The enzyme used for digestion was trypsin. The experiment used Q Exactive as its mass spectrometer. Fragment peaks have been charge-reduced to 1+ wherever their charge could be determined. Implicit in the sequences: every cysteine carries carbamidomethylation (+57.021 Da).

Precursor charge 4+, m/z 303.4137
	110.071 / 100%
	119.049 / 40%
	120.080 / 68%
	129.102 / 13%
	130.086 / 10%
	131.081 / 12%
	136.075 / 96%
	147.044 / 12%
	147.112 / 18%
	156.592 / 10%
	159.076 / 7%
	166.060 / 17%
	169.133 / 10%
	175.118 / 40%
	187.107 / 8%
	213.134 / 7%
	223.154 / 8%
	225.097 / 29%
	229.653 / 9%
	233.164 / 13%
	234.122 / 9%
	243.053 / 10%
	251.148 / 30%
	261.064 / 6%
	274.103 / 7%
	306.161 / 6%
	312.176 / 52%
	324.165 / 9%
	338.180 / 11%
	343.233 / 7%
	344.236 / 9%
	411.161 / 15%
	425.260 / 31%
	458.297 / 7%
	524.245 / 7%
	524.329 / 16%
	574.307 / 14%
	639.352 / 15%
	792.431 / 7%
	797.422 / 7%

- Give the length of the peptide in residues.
  10 residues in total.

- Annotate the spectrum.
  175.118  y1
312.176  y2
156.592  y2++
425.260  y3
213.134  y3++
524.329  y4
639.352  y5
797.422  y7
131.081  SA-CO internal
159.076  SA internal
223.154  IH-CO internal
225.097  HS internal
251.148  IH internal
274.103  SAD internal
338.180  IHS internal
411.161  HSAD internal
110.071  Imm-H
136.075  Imm-Y

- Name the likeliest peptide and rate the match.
  YIHSADVLHR (99%)

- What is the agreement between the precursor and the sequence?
  We calculate m/z 303.4136, so the error is +0.2 ppm.

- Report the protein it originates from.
  Mitogen-activated protein kinase (DASC09_025020, A0AAV5QKN1, Saccharomycopsis crataegensis), residues 143 to 152.

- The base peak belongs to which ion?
  m/z: 110.071 | Ion: Imm-H | Description: the immonium ion of histidine

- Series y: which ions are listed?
  y1, y2, y3, y4, y5 and y7.